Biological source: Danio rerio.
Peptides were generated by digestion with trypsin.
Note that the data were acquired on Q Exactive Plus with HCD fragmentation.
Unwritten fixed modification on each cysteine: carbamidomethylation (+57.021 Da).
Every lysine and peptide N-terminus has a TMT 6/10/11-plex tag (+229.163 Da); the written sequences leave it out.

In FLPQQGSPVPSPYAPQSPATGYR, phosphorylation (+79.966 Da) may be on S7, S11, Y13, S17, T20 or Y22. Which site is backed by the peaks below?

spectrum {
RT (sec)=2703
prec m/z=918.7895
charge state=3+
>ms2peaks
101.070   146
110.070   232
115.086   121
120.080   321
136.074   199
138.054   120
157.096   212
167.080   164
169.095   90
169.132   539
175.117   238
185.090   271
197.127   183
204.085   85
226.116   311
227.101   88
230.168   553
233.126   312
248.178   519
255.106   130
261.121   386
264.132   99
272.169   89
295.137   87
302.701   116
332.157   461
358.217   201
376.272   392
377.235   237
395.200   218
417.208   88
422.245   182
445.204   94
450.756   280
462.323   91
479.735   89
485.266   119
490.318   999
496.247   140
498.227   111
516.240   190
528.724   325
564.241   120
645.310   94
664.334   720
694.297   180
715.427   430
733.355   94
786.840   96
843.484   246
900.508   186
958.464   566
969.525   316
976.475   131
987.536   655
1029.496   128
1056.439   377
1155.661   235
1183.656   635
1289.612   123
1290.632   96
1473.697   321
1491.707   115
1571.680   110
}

It is S17, and not T20, that fits y4 at 496.247 and y6 at 664.334. What is seen for y9++ at 528.724, y10++ at 564.241 and y9 at 1056.439 fits S17 and does not fit Y13. S17 accounts for y3 at 395.200, y4 at 496.247 and y6 at 664.334, which Y22 cannot do. The modification is placed on S17, which gives FLPQQGSPVPSPYAPQS(+79.97)PATGYR.

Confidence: 0.99
Interpreted peaks:
- immonium Q, 101.07
- immonium F, 120.08
- immonium Y, 136.07
- int SP-CO, 157.10
- int SP-H2O, 167.08
- int AP, 169.10
- int PV-CO, 169.13
- y1, 175.12
- int SP, 185.09
- int PV, 197.13
- int PQ, 226.12
- cleaved tag, 230.17
- int PY-CO, 233.13
- int PY, 261.12
- int PYA, 332.16
- b1, 377.24
- y3, 395.20
- int PSPY, 445.20
- a2, 462.32
- y9-H3PO4++, 479.74
- b2, 490.32
- y4, 496.25
- int PQQGS, 498.23
- int PSPYA, 516.24
- y9++, 528.72
- y10++, 564.24
- y12-H3PO4++, 645.31
- y6, 664.33
- y12++, 694.30
- b4, 715.43
- y7-H3PO4, 733.36
- b5, 843.48
- b6, 900.51
- y9-H3PO4, 958.46
- b7-H2O, 969.53
- b7, 987.54
- y10-H3PO4, 1029.50
- y9, 1056.44
- a9, 1155.66
- b9, 1183.66
- y12-H3PO4, 1289.61
- y14-H3PO4, 1473.70
- y14, 1571.68